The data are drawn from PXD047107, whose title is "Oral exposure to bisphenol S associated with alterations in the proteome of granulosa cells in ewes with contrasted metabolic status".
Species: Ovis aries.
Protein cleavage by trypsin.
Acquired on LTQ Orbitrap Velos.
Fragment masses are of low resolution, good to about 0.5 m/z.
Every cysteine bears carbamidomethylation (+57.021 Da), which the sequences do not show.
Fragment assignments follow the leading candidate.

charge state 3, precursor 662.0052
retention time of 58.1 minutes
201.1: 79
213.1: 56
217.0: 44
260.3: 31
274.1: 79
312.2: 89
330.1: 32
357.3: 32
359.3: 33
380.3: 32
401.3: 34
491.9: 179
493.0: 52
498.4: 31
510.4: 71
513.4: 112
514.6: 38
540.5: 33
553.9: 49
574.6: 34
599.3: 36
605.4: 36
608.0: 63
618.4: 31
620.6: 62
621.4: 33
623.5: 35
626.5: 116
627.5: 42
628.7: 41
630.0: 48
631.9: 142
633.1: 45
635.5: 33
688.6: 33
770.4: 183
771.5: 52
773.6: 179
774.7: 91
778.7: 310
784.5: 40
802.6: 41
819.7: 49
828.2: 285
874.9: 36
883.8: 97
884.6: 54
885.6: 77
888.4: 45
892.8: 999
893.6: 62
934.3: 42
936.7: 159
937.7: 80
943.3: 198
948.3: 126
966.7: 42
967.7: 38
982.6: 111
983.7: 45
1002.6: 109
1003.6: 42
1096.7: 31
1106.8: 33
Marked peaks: 260.3 [y2], 510.4 [y4], 770.4 [y6], 885.6 [y7], 982.6 [y8], 491.9 [y8^2], 1096.7 [y9], 778.7 [y13^2], 828.2 [y14^2], 892.8 [y15^2], 943.3 [y16^2], 773.6 [b7], 1002.6 [b9], 608.0 [b11^2], 312.2 [b3-18], 498.4 [b5-18], 771.5 [y6+i], 774.7 [b7+i], 983.7 [y8+i], 1003.6 [b9+i]
Interpretation: VTEVSRTDNPDIFYSLK
Confidence: 99%
PTMs: none | Elemental formula: C88H138N22O30 | Monoisotopic mass: 1982.9949 Da | Explained intensity: 57% | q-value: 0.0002